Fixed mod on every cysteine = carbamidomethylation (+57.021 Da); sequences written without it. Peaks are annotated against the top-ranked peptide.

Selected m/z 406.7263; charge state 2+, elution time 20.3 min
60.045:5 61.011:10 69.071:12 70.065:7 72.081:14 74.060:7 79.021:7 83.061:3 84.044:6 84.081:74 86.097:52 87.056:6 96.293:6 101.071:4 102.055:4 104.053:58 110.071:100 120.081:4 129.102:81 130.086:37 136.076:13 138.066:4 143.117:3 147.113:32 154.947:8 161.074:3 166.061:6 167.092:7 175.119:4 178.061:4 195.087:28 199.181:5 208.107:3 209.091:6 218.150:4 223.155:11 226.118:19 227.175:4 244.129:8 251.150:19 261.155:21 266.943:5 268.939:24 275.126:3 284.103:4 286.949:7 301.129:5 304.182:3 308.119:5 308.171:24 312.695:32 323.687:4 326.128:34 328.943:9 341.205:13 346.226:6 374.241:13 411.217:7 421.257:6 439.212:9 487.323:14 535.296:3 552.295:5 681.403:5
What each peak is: y1 +K = 147.113; y2 +N = 261.155; y3 +L = 374.241; y4 +L = 487.323; y5 2+ +H = 312.695; y6 +G = 681.403; y6 2+ = 341.205; b3 +MGH = 326.128; b4 +L = 439.212; b5 +L = 552.295; y1-H2O = 129.102; y1-NH3 = 130.086; y2-NH3 = 244.129; y5-NH3 2+ = 304.182; b3-H2O = 308.119; a2 = 161.074; a4 = 411.217; int(GH-CO) = 167.092; int(GH) = 195.087; int(LL-CO) = 199.181; int(HL-CO) = 223.155; int(LL) = 227.175; int(HL) = 251.150; int(GHL) = 308.171; int(GHLL) = 421.257; imm. K-NH3 = 84.081; imm. L/I = 86.097; imm. N = 87.056; imm. M = 104.053; imm. H = 110.071
Best candidate: MGHLLNK
P(correct): 99%
Other contenders: none in contention
Bonds covered: 6 of 6; Precursor neutral mass: 811.438 Da; Stretches of unproven order: none

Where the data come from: The sample originates from Escherichia coli. Proteins were subjected to digestion with trypsin. Instrument: Q Exactive, HCD.